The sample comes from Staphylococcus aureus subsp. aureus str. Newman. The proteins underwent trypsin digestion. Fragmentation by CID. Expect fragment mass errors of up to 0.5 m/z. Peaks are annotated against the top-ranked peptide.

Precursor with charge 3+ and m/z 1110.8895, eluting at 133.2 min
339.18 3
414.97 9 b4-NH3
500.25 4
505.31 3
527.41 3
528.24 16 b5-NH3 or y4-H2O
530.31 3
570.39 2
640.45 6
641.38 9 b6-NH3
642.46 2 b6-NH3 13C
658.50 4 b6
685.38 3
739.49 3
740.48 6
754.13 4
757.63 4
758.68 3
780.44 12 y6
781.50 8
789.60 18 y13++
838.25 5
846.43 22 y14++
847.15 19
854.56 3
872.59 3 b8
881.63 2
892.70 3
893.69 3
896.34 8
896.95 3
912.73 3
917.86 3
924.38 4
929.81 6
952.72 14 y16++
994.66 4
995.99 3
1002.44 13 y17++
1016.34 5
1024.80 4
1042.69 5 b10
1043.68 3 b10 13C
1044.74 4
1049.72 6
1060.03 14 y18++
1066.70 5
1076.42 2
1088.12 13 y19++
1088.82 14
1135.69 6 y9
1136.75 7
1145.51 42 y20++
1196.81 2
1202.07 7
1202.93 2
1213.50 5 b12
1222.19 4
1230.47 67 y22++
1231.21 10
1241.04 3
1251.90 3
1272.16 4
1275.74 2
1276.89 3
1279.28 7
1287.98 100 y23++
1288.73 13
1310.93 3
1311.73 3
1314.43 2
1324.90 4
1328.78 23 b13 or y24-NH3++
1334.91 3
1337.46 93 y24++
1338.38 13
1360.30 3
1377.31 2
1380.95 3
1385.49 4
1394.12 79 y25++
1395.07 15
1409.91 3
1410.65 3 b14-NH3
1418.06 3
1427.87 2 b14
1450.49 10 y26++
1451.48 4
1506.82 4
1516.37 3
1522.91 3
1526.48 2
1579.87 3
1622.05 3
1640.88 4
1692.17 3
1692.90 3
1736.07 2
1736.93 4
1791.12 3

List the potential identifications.
QGDMIIVDGLNGDVIVNPTEDELIAYQDKR
Conf.: 99%

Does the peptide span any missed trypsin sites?
No cut occurred after K29, so the count is 1.

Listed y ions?
y6, y9, y13, y14, y16, y17, y18, y19, y20, y22, y23, y24, y25 and y26.

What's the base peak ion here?
m/z 1287.98 represents y23++, namely the last 23 residues (DGLNGDVIVNPTEDELIAYQDKR), charge 2+.